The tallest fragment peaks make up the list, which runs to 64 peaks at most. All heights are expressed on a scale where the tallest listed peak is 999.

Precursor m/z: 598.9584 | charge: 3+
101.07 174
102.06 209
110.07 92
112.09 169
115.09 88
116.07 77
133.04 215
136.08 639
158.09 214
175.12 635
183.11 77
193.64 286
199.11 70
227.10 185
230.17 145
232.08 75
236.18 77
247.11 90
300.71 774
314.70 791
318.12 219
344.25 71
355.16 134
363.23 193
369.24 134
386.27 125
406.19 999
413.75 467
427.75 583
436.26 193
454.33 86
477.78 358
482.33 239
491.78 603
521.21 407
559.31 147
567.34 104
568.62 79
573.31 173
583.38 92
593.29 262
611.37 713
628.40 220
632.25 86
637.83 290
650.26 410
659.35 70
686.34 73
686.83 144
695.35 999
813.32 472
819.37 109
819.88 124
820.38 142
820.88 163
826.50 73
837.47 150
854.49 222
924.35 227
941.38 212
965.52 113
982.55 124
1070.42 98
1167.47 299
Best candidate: [TMT6plex]-RLEPEQYEDAC[Carbamidomethyl]R (0.99)
Chemical formula: C72[13C]4H120N21[15N]O26S
Calculated mass: 1793.8569 Da
Mass error: -2.0 ppm
Neutral mass: 1793.853 Da
Residues the ladder does not order: L2-E3, A10-C11
Fragment matches:
101.07 immonium Q
102.06 immonium E
112.09 immonium R-NH3
133.04 immonium C(cam)
136.08 immonium Y
158.09 y1-NH3
175.12 y1
193.64 b1^2
199.11 int EP-CO
227.10 int EP
230.17 whole tag
232.08 int AC[Carbamidomethyl]
314.70 b3^2
318.12 y2-NH3
355.16 int PEQ
363.23 b4^2
386.27 b1
406.19 y3
427.75 b5^2
482.33 b2-NH3
491.78 b6^2
521.21 y4
573.31 b7^2
593.29 p-NH3^3
611.37 b3-NH3
628.40 b3
632.25 y5-H2O
637.83 b8^2
650.26 y5
686.34 b9-H2O^2
686.83 b9-NH3^2
695.35 b9^2
813.32 y6
826.50 a5
837.47 b5-NH3
854.49 b5
924.35 y7-NH3
941.38 y7
965.52 b6-NH3
982.55 b6
1070.42 y8
1167.47 y9

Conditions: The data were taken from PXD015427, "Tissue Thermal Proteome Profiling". The sample was prepared from Rattus norvegicus. Proteins were proteolysed with trypsin. For these measurements the instrument was Q Exactive and fragmentation was done by HCD.